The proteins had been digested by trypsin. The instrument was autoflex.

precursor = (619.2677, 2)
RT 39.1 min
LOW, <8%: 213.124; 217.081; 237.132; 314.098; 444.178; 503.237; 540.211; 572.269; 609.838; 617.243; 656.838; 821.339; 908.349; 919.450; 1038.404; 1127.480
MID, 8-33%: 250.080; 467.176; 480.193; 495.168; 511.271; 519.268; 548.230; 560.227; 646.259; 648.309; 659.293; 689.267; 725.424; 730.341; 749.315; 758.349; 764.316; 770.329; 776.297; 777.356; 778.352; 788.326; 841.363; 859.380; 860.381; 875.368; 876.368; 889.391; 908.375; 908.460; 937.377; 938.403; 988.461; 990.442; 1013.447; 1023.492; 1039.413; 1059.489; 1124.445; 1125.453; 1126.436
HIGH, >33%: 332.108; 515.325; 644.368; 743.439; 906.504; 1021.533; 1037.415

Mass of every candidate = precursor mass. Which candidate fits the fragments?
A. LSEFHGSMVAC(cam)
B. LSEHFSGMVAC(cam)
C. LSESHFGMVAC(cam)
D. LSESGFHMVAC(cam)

D fits best. Matched b and y ions per candidate: 8 for A, 8 for B, 9 for C and 11 for D.

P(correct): 99%
Matched peaks: y4 = 480.193, y5 = 617.243, y6 = 764.316, y7 = 821.339, y8 = 908.375, y9 = 1037.415, y10 = 1124.445, b7 = 758.349, b8 = 889.391, b9 = 988.461, b10 = 1059.489, y10 iso1 = 1125.453